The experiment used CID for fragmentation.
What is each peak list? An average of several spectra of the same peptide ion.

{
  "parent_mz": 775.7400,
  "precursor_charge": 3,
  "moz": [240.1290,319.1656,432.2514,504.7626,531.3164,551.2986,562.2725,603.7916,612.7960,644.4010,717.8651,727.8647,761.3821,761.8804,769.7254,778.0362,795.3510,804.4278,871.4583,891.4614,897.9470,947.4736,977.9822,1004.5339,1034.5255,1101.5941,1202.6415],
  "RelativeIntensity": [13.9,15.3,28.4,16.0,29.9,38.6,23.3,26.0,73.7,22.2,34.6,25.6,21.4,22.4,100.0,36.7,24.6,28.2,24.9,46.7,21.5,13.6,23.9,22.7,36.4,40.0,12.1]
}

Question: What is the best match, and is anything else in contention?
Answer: EKLC(+57.02)QVIHDTPLSC(+57.02)LVIGSR
Est. probability: 0.99

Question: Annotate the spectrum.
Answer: 319.1656 y3 | 432.2514 y4 | 531.3164 y5 | 644.4010 y6 | 804.4278 y7 | 891.4614 y8 | 1004.5339 y9 | 1101.5941 y10 | 551.2986 y10^2 | 1202.6415 y11 | 727.8647 y13^2 | 977.9822 y17^2 | 1034.5255 y18^2 | 871.4583 b7 | 504.7626 b8^2 | 562.2725 b9^2 | 612.7960 b10^2 | 717.8651 b12^2 | 761.3821 b13^2 | 947.4736 b16^2 | 240.1290 b2-18 | 603.7916 b10-18^2 | 769.7254 parent-18^3 | 761.8804 b13^2 iso1

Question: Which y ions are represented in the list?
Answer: y3, y4, y5, y6, y7, y8, y9, y10, y11, y13, y17 and y18.

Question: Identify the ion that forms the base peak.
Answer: Ion: parent-18^3. m/z: 769.7254. Corresponds to the whole peptide after loss of water.

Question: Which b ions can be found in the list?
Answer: b7, b8, b9, b10, b12, b13 and b16.